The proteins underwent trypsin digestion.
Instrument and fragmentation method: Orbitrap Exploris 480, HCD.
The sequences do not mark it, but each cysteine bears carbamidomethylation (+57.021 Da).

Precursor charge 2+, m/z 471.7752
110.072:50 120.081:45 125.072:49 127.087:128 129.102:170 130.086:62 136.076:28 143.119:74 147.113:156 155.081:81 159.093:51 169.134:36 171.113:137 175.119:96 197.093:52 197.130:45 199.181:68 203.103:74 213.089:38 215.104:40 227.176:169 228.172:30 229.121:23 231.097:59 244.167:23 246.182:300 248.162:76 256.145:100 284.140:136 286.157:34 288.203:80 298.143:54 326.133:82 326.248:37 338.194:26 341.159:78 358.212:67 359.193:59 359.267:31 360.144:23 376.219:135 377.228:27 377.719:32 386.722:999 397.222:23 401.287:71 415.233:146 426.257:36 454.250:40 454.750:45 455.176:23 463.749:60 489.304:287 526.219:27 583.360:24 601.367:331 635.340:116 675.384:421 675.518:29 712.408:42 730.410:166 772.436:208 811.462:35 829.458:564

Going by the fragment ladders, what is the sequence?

A precursor at m/z 471.7752 with charge 2+ means a neutral mass of 941.536 Da.

We read the y series from the C-terminus, starting from water plus a proton (19.018):
y1 147.113: +128.095 = K
y2 248.162: +101.049 = T
y3 376.219: +128.057 = Q
y4 489.304: +113.085 = L/I
y5 675.384: +186.080 = W
y6 772.436: +97.052 = P
y7 829.458: +57.022 = G
Gap from the last y ion to MH+: 113.09 = L/I

b series read N-terminus first; origin at a proton (1.007):
b2 171.113: +170.106 = a gap that fits A + V, or G + L/I (order open)
b4 454.250: +283.137 = a gap that fits P + W (order open)

We match the spectrum to IGPWIQTK, calculated mass 941.533 Da. Note that the steps do not separate L from I.

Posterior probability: 0.99
Ion assignments:
  127.087 GP-CO internal
  129.102 y1-H2O
  130.086 y1-NH3
  143.119 a2
  147.113 y1
  155.081 GP internal
  159.093 Imm-W
  171.113 b2
  248.162 y2
  256.145 PW-CO internal
  284.140 PW internal
  338.194 y5 2+
  341.159 GPW internal
  358.212 y3-H2O
  359.193 y3-NH3
  376.219 y3
  377.719 y6-H2O 2+
  386.722 y6 2+
  397.222 PWI internal
  415.233 y7 2+
  454.250 b4
  489.304 y4
  675.384 y5
  772.436 y6
  829.458 y7